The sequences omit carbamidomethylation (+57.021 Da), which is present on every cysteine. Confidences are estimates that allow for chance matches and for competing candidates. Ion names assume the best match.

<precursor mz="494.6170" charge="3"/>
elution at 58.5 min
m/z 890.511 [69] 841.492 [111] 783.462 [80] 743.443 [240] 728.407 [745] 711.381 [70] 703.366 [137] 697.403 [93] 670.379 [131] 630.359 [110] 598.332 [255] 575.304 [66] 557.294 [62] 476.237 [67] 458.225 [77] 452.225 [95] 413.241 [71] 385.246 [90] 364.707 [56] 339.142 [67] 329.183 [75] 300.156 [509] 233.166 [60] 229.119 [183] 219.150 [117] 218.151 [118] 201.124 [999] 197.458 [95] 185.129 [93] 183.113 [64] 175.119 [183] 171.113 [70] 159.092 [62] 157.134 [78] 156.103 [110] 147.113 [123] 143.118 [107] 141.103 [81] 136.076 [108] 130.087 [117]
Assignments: y1 at 175.119, a2 at 201.124, b2 at 229.119, internal LAD at 300.156, y6²⁺ at 364.707, a4 at 385.246, b4 at 413.241, y6-NH3 at 711.381, y6 at 728.407, y7 at 841.492
Top hit: DILADLIPKEQAR (90%)
Modified residues: none
Molecular formula: C65H112N18O21
Monoisotopic mass: 1480.8249 Da
Precursor error: +2.8 ppm
Bonds covered: 5 of 12
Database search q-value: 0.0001
From protein: Citrate synthase (CS, F6XMS1)
Species: Equus caballus
Likely co-fragmented peptide: KGLEELLVGGSHLK, charge 3, m/z 493.96; its peaks: y1 at 147.113, b5 at 557.294, y6 at 598.332, b6 at 670.379, y7 at 697.403, b7 at 783.462

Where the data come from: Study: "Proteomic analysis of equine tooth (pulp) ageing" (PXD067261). organism=Equus caballus. Experimental condition: material: dental pulp of cheek tooth; extract: guanidine hydrochloride extract. Proteolytic enzyme: trypsin. The data come from Q Exactive HF.